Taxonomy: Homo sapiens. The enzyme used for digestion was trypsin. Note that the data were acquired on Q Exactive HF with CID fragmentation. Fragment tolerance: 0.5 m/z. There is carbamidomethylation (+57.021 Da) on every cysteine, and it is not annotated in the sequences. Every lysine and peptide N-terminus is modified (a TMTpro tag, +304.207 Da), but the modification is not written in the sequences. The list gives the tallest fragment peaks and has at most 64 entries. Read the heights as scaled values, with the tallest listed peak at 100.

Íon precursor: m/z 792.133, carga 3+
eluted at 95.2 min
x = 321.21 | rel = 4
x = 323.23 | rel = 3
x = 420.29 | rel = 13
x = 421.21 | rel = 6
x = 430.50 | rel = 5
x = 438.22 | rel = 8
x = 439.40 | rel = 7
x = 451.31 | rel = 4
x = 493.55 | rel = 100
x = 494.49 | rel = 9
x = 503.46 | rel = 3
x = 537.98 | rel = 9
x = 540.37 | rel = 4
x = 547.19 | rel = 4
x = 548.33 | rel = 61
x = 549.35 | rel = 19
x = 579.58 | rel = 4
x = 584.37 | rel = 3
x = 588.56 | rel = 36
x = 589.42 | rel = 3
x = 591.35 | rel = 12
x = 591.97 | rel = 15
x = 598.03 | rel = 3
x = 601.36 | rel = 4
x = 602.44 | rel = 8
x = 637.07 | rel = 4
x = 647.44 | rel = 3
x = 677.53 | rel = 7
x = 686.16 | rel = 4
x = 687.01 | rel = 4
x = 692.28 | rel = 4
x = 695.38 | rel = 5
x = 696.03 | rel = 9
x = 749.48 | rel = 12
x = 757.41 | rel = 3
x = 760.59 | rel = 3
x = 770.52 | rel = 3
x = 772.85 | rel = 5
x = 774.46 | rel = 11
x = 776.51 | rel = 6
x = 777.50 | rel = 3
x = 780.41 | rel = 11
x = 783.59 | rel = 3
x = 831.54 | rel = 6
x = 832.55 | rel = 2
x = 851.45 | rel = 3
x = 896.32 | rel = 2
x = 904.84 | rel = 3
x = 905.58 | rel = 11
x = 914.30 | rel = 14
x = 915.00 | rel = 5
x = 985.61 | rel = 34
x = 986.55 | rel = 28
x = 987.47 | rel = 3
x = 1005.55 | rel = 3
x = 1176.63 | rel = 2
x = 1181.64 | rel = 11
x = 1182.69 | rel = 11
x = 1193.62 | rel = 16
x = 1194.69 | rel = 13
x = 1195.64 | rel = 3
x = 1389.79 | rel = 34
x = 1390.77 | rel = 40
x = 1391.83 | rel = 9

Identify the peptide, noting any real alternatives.
AVTTVTQSTPVPGPSVPK (prob. 0.99)

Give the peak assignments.
493.55  y7^2
548.33  y2
588.56  b9-H2O^2
985.61  y7
1389.79  b11
549.35  y2 M+1
1193.62  b9
914.30  b16^2
1194.69  b9 M+1
749.48  y12^2
591.35  y9^2
1181.64  y9
831.54  y5
776.51  b5
695.38  b11^2
451.31  y1
777.50  b5 M+1
647.44  y3
1005.55  b7
1176.63  b9-NH3
832.55  y5 M+1

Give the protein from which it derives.
Isoform 4 of Host cell factor 1 (HCFC1, P51610-4), residues 1483 to 1500.

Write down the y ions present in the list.
y1, y2, y3, y5, y7, y9 and y12.

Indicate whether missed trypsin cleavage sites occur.
None were missed.